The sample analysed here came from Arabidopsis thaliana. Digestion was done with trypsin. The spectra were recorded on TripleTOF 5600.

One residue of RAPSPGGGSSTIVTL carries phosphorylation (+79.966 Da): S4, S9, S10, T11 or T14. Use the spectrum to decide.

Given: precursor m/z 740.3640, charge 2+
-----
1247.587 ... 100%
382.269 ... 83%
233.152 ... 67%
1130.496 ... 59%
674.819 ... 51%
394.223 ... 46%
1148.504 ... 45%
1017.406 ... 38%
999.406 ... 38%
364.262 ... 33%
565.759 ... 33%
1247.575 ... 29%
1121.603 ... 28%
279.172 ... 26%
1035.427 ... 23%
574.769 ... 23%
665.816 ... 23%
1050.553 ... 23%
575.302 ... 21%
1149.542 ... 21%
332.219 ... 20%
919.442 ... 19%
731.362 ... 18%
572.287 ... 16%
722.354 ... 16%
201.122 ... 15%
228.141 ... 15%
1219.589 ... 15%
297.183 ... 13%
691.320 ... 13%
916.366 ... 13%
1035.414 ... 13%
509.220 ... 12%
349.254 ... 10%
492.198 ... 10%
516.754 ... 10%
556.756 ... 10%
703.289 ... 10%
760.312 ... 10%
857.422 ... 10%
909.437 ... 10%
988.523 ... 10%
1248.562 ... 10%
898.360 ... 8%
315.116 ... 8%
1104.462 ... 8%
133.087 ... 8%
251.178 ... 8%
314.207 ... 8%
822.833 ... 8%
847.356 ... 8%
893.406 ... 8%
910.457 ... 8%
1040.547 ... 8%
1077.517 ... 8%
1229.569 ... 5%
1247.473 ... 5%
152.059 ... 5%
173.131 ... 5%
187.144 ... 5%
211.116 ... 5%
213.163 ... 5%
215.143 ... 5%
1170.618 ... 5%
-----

What is seen for b4+ at 492.198, b7+ at 703.289 and b8+ at 760.312 fits S4 and does not fit S9. Placement on S4 fits b4+ at 492.198, b7+ at 703.289 and b8+ at 760.312; placement on S10 does not. b4+ at 492.198, b7+ at 703.289 and b8+ at 760.312 can be explained by S4 but not by T11. The modification is placed on S4, which gives RAPS[Phospho]PGGGSSTIVTL.

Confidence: 0.99
Peak annotations: 201.122 -> int. VT, 211.116 -> b2-NH3+, 215.143 -> y2-H2O+, 228.141 -> b2+, 233.152 -> y2+, 314.207 -> y3-H2O+, 332.219 -> y3+, 394.223 -> b4-H3PO4+, 492.198 -> b4+, 509.220 -> b11-H2O++, 565.759 -> b12-H2O++, 574.769 -> b12++, 575.302 -> b13-H3PO4++, 665.816 -> b14-H2O++, 674.819 -> b14++, 703.289 -> b7+, 731.362 -> parent-H2O++, 760.312 -> b8+, 847.356 -> b9+, 916.366 -> b10-H2O+, 988.523 -> y11+, 1017.406 -> b11-H2O+, 1035.427 -> b11+, 1050.553 -> b12-H3PO4+, 1130.496 -> b12-H2O+, 1148.504 -> b12+, 1219.589 -> a13+, 1229.569 -> b13-H2O+, 1247.575 -> b13+